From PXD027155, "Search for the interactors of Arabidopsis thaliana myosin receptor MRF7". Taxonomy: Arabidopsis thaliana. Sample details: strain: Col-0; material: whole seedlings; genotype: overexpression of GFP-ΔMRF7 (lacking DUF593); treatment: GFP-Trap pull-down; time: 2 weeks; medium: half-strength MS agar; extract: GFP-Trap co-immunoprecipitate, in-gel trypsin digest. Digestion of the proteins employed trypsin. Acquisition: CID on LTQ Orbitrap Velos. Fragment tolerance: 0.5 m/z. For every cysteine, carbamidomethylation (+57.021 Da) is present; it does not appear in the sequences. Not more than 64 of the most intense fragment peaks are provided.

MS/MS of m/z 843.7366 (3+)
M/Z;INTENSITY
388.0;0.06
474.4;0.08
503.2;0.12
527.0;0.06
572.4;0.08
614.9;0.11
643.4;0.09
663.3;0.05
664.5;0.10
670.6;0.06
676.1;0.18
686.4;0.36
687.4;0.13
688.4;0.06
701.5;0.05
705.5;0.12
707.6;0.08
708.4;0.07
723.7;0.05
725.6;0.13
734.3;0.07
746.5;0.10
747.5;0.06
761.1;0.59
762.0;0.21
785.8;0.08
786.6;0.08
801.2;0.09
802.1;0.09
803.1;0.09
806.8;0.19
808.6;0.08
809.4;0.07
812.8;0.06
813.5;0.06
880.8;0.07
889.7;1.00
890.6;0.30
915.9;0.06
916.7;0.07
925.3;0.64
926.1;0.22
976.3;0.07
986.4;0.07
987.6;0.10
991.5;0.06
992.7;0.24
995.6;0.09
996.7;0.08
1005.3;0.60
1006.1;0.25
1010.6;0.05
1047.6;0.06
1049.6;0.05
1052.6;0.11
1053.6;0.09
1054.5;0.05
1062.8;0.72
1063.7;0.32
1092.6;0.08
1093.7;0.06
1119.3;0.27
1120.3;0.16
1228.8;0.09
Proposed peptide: EYLDCASGIAVNALGHGDPDWLR - 99%
Elemental formula: C110H165N31O36S
Monoisotopic mass: 2528.1754 Da
Bonds covered: 13 of 22
Stretches of unproven order: E1-Y2, S7-I9, N12-L14, H16-G17, P19-D20, W21-R23
Annotated peaks:
- y3, 474.4
- b4-H2O, 503.2
- y9^2+, 527.0
- y4-NH3, 572.4
- b5-H2O, 663.3
- y12^2+, 676.1
- y5, 686.4
- y5 M+1, 687.4
- y13^2+, 725.6
- b6-H2O, 734.3
- y21^3+, 746.5
- y14^2+, 761.1
- y6, 801.2
- y15-H2O^2+, 808.6
- y17^2+, 889.7
- y18^2+, 925.3
- b9-H2O, 991.5
- y8, 995.6
- y19^2+, 1005.3
- y9, 1052.6
- y9 M+1, 1053.6
- y20^2+, 1062.8
- y21^2+, 1119.3